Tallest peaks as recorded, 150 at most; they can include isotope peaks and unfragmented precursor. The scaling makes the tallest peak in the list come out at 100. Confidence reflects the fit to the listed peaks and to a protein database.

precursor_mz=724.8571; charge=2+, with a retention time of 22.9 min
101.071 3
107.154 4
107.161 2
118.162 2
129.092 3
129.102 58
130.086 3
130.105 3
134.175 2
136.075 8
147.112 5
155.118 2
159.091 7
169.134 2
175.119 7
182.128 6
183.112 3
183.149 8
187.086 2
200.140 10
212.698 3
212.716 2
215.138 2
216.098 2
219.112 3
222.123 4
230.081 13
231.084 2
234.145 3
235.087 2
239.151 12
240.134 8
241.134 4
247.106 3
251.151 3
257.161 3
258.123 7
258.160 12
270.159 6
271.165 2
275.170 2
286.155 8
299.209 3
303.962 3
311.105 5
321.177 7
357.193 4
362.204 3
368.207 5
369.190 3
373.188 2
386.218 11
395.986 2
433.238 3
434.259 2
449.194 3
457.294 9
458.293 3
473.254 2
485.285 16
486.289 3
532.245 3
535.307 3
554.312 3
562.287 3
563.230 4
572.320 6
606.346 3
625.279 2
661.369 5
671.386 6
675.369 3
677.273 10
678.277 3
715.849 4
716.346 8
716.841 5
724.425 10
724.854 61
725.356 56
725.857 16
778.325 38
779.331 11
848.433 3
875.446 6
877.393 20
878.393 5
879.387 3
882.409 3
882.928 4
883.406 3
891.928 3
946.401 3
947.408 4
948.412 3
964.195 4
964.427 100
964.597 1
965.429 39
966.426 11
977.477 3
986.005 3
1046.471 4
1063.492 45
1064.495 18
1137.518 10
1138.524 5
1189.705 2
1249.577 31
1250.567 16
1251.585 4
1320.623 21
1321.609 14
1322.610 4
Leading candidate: KAWVSVTNNC[Carbamidomethyl]NR
Probability correct: 99%
Modifications: carbamidomethylation on C10
Formula: C60H97N21O19S
Monoisotopic mass: 1447.6990 Da
Mass error: +0.4 ppm
Share of listed intensity explained: 67%
Bonds covered: 10 of 11
Source protein: Titin (Ttn, A2ASS6)
Neutral mass: 1447.700 Da
Peaks accounted for: y(8) at 964.427, p(2+) at 724.854, p(2+) iso1 at 725.356, y(9) at 1063.492, y(8) iso1 at 965.429, y(6) at 778.325, y(10) at 1249.577, y(11) at 1320.623, y(7) at 877.393, y(9) iso1 at 1064.495, b(4) at 485.285, p(2+) iso2 at 725.857, internal-WV-CO at 258.160, y(6) iso1 at 779.331, y(8) iso2 at 966.426, b(3) at 386.218, y(5) at 677.273, b(2) at 200.140, a(4) at 457.294, p-NH3(2+) at 716.346, internal-WV at 286.155, internal-AW at 258.123, y(1) at 175.119, imm. W at 159.091, b(6) at 671.386, b(2)-H2O at 182.128, b(5) at 572.320, y(7) iso1 at 878.393, b(3)-H2O at 368.207, p-NH3(2+) iso1 at 716.841, p-H2O(2+) at 715.849, y(4) at 563.230, internal-AWV at 357.193, y(9)-NH3 at 1046.471, y(8)-NH3 at 947.408, a(4) iso1 at 458.293, y(8)-H2O at 946.401, b(4) iso1 at 486.289, b(2)-NH3 at 183.112, y(8)-NH3 iso1 at 948.412, y(3) at 449.194, b(3)-NH3 at 369.190, b(5)-H2O at 554.312, y(5) iso1 at 678.277, y(9)(2+) at 532.245, internal-WVS at 373.188, internal-TN at 216.098, y(10)(2+) at 625.279

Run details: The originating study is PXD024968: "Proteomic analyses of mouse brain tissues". The material is from Mus musculus. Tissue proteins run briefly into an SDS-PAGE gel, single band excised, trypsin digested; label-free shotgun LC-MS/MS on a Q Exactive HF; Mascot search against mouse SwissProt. For digestion, trypsin was used. The spectra come from Q Exactive HF, and fragmentation was by HCD.